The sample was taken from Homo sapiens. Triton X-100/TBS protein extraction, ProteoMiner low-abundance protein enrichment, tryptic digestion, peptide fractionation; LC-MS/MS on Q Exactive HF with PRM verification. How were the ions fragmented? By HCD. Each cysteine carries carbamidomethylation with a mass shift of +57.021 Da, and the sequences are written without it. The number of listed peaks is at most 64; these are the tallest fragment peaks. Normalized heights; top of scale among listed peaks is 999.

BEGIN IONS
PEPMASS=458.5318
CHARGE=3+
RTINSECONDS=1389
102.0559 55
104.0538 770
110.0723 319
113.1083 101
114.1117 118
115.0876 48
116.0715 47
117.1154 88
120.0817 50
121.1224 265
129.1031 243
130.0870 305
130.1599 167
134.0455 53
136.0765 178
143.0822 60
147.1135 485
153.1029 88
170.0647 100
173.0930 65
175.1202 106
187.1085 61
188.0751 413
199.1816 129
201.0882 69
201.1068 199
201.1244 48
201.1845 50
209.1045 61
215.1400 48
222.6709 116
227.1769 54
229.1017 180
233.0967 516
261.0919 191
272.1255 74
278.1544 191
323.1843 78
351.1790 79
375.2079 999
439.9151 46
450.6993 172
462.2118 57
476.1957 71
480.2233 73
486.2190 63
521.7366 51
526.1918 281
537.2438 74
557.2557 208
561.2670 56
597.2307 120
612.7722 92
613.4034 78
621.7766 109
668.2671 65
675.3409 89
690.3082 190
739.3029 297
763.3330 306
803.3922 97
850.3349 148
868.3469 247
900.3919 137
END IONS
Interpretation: MEAAAHGESDPMK (99%)
Modifications: none
Formula: C55H88N16O21S2
Precursor mass error: -1.1 ppm
Explained intensity: 58%
Source protein: DNA-directed RNA polymerase II subunit RPB1 (POLR2A, P24928)
Position in protein: 1440-1452
Organism: Homo sapiens
Order not shown by the fragments: G7-D10
Peak assignments: 375.21 y3, 104.05 M immonium, 233.10 a2, 147.11 y1, 110.07 H immonium, 763.33 y7, 130.09 y1-NH3, 129.10 y1-H2O, 557.26 y11++, 201.11 int(PM-CO), 261.09 b2, 278.15 y2, 229.10 int(PM), 450.70 y8++, 900.39 y8, 621.78 y12++, 612.77 y12-H2O++, 351.18 int(AAAH), 272.13 int(EAA), 201.09 int(EA), 173.09 int(EA-CO), 486.22 y9++, 209.10 int(AH), 143.08 int(AA), 102.06 E immonium, 521.74 y10++, 115.09 int(AA-CO)